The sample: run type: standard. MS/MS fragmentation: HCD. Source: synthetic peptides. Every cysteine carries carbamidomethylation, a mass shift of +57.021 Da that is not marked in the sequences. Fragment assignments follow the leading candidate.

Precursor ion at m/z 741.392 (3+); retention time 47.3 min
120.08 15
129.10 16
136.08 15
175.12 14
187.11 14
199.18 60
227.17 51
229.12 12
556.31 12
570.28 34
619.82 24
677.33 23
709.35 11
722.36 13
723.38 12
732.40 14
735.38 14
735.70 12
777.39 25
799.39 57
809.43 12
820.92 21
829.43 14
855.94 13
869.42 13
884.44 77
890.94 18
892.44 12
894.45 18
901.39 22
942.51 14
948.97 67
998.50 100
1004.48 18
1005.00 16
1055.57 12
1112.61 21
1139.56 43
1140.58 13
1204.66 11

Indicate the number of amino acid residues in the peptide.
Residue count: 19.

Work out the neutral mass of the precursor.
2221.154 Da, i.e. (m/z − 1.00728) × 3.

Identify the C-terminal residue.
Residue: arginine (R).

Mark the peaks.
998.50 -> y17 2+ | 884.44 -> y15 2+ | 948.97 -> y16 2+ | 199.18 -> a2 | 799.39 -> y13 2+ | 227.17 -> b2 | 1139.56 -> y9 | 570.28 -> y9 2+ | 777.39 -> y6 | 619.82 -> y10 2+ | 677.33 -> y11 2+ | 820.92 -> b15-NH3 2+ | 894.45 -> b16-NH3 2+ | 120.08 -> imm F | 735.38 -> precursor-H2O 3+ | 829.43 -> b15 2+ | 175.12 -> y1 | 855.94 -> y14 2+ | 229.12 -> int VE

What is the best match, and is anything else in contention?
1. LIVEGLLMDVPQHPDFKDR 99%